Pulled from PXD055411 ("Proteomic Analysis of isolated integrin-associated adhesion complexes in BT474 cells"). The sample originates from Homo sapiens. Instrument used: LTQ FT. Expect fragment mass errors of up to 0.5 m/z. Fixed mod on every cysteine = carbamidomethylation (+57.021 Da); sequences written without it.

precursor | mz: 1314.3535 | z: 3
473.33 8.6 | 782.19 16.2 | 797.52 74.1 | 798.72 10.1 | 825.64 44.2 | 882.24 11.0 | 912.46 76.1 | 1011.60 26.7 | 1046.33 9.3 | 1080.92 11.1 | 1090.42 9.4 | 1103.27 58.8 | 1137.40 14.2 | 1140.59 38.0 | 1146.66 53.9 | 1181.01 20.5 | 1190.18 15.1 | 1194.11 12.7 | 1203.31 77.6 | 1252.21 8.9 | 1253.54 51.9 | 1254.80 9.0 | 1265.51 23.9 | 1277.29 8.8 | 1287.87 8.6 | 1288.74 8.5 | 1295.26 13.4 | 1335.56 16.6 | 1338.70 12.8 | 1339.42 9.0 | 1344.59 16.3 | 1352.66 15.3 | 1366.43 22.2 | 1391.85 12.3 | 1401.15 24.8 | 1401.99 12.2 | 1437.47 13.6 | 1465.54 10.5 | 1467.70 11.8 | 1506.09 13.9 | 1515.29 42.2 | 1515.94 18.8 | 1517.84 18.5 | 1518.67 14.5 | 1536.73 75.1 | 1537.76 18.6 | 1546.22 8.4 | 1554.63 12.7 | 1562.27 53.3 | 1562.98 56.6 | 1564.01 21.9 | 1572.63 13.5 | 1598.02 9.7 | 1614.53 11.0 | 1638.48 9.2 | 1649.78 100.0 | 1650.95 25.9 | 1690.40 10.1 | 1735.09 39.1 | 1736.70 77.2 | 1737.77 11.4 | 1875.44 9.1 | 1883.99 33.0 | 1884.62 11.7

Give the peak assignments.
- y(4), 473.33
- y(14)^2, 782.19
- y(7), 797.52
- y(15)^2, 825.64
- y(16)^2, 882.24
- y(8), 912.46
- y(9), 1011.60
- y(19)^2, 1046.33
- b(25)^2, 1090.42
- y(20)^2, 1103.27
- y(10), 1140.59
- b(26)^2, 1146.66
- b(27)-H2O^2, 1181.01
- b(27)^2, 1190.18
- y(22)^2, 1203.31
- y(11), 1253.54
- b(16), 1265.51
- b(29)^2, 1295.26
- b(30)-H2O^2 or y(12)-NH3, 1335.56
- y(25)^2, 1338.70
- b(30)^2, 1344.59
- y(12), 1352.66
- b(17), 1366.43
- b(31)^2, 1401.15
- b(18), 1437.47
- b(32)^2 or y(13), 1465.54
- b(33)^2, 1515.29
- b(19), 1536.73
- b(19) 13C, 1537.76
- y(30)^2, 1554.63
- y(14), 1562.98
- y(14) 13C, 1564.01
- b(34)^2, 1572.63
- y(31)^2, 1598.02
- y(15), 1649.78
- y(15) 13C, 1650.95
- y(34)^2, 1690.40
- b(37)^2, 1735.09
- b(21), 1736.70
- b(21) 13C, 1737.77
- b(40)^2, 1883.99

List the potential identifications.
#1 GGLGGGYGGASGM[+15.9949]GGITAVTVNQSLLSPLVLEVDPNIQAVR - very high, 99%